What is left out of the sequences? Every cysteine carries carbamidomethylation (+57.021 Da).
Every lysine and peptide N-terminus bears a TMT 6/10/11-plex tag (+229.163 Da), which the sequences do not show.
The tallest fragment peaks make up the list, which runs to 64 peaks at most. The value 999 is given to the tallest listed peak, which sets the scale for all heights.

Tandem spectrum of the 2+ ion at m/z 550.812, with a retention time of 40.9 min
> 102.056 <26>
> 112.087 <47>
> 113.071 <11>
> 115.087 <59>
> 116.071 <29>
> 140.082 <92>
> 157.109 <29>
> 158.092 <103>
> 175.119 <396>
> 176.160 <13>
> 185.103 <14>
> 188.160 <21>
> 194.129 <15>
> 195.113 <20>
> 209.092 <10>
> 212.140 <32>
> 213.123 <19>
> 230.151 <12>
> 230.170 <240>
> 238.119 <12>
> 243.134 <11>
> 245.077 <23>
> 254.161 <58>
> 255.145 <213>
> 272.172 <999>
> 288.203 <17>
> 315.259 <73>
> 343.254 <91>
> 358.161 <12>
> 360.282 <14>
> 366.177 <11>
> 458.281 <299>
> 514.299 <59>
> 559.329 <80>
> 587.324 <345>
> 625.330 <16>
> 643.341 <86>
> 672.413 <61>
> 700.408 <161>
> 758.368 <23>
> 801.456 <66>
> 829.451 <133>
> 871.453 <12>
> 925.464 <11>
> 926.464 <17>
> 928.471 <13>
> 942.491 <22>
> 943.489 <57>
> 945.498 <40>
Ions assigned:
  102.056 E immonium
  112.087 R-NH3 immonium
  157.109 y1-H2O
  158.092 y1-NH3
  175.119 y1
  230.170 cleaved tag
  243.134 internal EL
  245.077 internal DE
  254.161 y2-H2O
  255.145 y2-NH3
  272.172 y2
  315.259 a1
  343.254 b1
  358.161 internal DEL
  458.281 b2
  514.299 y4
  559.329 a3
  587.324 b3
  625.330 y5-H2O
  643.341 y5
  672.413 a4
  700.408 b4
  758.368 y6
  801.456 a5
  829.451 b5
What it could be:
1) IDELEPR - 0.99
PTMs: only the fixed ones
Chemical formula: C45[13C]4H82N11[15N]O16
Cleavages seen: 6 of 6
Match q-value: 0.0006
Protein: Neutral alpha-glucosidase AB (Ganab, Q8BHN3)
Residues: 103-109
Neutral mass: 1099.609 Da
Order not shown by the fragments: none

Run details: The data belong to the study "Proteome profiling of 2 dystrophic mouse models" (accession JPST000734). The material is from Mus musculus. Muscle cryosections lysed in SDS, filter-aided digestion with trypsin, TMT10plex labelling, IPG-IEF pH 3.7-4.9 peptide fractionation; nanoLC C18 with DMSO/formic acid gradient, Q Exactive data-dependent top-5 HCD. Experimental condition: strain: C57BL/6 background; material: tibialis anterior muscle; health: mixed: healthy and Duchenne muscular dystrophy models; time: 16 weeks of age; multiplexed genotypes: wild type, mdx, mdx52 (3 mice each); fraction: IEF fraction 22. Enzyme used for proteolysis: trypsin. The mass spectrometer used was Q Exactive, with HCD as the fragmentation method.